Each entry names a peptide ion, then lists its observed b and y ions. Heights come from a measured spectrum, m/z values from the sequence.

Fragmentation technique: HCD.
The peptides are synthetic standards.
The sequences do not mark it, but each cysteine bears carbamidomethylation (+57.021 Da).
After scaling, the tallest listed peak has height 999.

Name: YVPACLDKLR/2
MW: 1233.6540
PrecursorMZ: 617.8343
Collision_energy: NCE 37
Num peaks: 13
175.119 190 y1
263.139 100 b2
288.203 60 y2
402.723 220 y6^2
416.298 390 y3
438.242 250 y7^2
486.768 839 y8^2
531.325 220 y4
536.303 20 y9^2
644.409 280 y5
804.440 629 y6
875.477 549 y7
972.530 999 y8

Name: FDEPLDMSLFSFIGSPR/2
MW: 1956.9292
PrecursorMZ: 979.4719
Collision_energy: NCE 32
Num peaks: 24
175.119 210 y1
263.103 659 b2
272.172 340 y2
359.204 160 y3
392.145 170 b3
416.225 619 y4
489.198 90 b4
512.285 40 y9^2
529.309 280 y5
602.282 70 b5
676.378 270 y6
717.309 50 b6
763.410 699 y7
783.903 60 y14^2
848.349 20 b7
910.478 999 y8
935.382 20 b8
1023.562 519 y9
1110.594 959 y10
1241.635 639 y11
1356.662 679 y12
1469.746 220 y13
1566.798 330 y14
1695.841 20 y15

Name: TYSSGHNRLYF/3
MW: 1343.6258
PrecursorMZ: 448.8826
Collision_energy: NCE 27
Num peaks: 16
166.086 140 y1
265.118 70 b2
329.150 70 y2
425.222 100 y6^2
452.207 20 b8^2
453.733 120 y7^2
497.249 120 y8^2
508.749 20 b9^2
540.765 999 y9^2
598.335 30 y4
622.296 300 y10^2
712.378 150 y5
849.437 30 y6
906.458 60 y7
993.490 30 y8
1080.522 10 y9

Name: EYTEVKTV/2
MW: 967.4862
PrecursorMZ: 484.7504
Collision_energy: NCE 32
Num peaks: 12
118.086 220 y1
219.134 360 y2
293.113 160 b2
338.697 50 y6^2
347.229 999 y3
394.161 60 b3
446.297 549 y4
523.203 20 b4
575.340 300 y5
676.388 400 y6
839.451 20 y7
851.415 20 b7

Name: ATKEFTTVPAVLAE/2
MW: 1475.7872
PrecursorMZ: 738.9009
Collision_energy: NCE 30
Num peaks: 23
148.060 529 y1
173.092 60 b2
219.098 929 y2
301.187 30 b3
332.182 300 y3
430.230 110 b4
431.250 120 y4
439.735 60 b8^2
488.261 200 b9^2
523.779 380 b10^2
573.314 220 b11^2
577.298 140 b5
599.340 849 y6
629.856 50 b12^2
678.346 140 b6
698.408 70 y7
779.393 130 b7
878.462 999 b8
975.515 40 b9
1046.552 629 b10
1047.572 200 y10
1145.620 649 b11
1258.704 140 b12

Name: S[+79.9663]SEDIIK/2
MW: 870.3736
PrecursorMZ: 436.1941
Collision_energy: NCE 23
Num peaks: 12
147.113 999 y1
255.038 30 b2
260.197 430 y2
309.179 50 y5^2
352.695 40 y6^2
373.281 200 y3
384.080 20 b3
488.308 689 y4
499.107 30 b4
612.191 30 b5
617.350 979 y5
704.383 729 y6

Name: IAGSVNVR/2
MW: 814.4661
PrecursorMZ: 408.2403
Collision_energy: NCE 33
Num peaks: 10
175.119 200 y1
185.128 170 b2
242.150 20 b3
274.187 30 y2
388.230 80 y3
487.299 70 y4
574.331 90 y5
631.352 999 y6
641.362 10 b7
702.389 929 y7

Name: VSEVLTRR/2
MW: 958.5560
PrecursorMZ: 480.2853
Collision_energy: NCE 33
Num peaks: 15
175.119 999 y1
187.108 210 b2
273.180 40 y4^2
316.150 250 b3
322.714 370 y5^2
331.220 30 y2
387.235 210 y6^2
430.751 589 y7^2
432.268 90 y3
545.352 170 y4
629.350 50 b6
644.420 80 y5
773.463 70 y6
785.452 200 b7
860.495 130 y7

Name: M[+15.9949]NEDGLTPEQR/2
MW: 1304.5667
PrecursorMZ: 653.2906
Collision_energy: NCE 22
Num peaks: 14
175.119 29 y1
262.086 200 b2
303.178 57 y2
391.128 171 b3
506.155 143 b4
529.273 999 y4
563.177 29 b5
630.321 542 y5
676.261 171 b6
743.405 57 y6
777.308 257 b7
800.426 171 y7
915.453 200 y8
1044.496 86 y9

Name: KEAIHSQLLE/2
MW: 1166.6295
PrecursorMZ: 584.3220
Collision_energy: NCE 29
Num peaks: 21
148.060 170 y1
258.145 30 b2
261.145 310 y2
329.182 100 b3
333.682 20 b6^2
374.229 30 y3
397.711 430 b7^2
442.266 100 b4
454.253 999 b8^2
502.287 90 y4
510.795 480 b9^2
579.325 170 b5
589.319 20 y5
666.357 40 b6
726.378 80 y6
794.416 120 b7
839.462 10 y7
907.500 240 b8
910.499 40 y8
1020.584 50 b9
1039.542 30 y9

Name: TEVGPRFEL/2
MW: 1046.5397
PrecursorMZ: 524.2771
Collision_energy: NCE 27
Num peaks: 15
132.102 70 y1
231.098 879 b2
330.166 110 b3
331.187 20 y5^2
359.698 10 y6^2
387.187 30 b4
409.232 180 y7^2
458.730 40 b8^2
640.341 20 b6
661.367 210 y5
718.388 789 y6
787.410 30 b7
817.457 999 y7
916.452 90 b8
946.499 30 y8

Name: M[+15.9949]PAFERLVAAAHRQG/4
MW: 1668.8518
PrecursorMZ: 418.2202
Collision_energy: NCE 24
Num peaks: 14
249.133 88 y4^2
284.651 59 y5^2
355.688 118 y7^2
360.212 147 y10^3
403.227 206 y11^3
405.222 59 y8^2
452.249 147 y12^3
475.928 411 y13^3
497.258 118 y4
508.279 999 y14^3
568.295 59 y5
677.871 88 y12^2
710.369 29 y7
713.389 88 y13^2

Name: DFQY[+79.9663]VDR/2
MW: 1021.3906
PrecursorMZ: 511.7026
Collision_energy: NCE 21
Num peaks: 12
175.119 80 y1
263.103 420 b2
290.146 130 y2
380.655 929 y5^2
389.214 240 y3
391.161 170 b3
454.189 260 y6^2
632.244 999 y4
634.191 160 b4
733.259 40 b5
760.303 949 y5
848.286 30 b6